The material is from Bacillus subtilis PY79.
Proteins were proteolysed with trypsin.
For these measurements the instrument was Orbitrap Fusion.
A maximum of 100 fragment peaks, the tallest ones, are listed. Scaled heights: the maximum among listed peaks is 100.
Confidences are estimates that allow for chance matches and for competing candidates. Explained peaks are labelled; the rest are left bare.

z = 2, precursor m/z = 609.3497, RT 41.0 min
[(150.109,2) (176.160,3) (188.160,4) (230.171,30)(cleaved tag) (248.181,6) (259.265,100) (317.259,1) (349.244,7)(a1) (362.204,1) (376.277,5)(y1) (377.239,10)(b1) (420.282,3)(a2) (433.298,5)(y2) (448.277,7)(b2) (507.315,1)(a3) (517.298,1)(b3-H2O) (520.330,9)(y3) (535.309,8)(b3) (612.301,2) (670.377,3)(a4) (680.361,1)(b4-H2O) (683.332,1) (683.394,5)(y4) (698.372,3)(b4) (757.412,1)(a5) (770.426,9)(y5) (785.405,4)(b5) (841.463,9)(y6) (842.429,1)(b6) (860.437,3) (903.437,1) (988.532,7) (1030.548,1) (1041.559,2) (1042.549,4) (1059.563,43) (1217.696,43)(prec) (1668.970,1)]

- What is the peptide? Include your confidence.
  - [TMT6plex]-FASYSGK[TMT6plex] (near certain, 99%)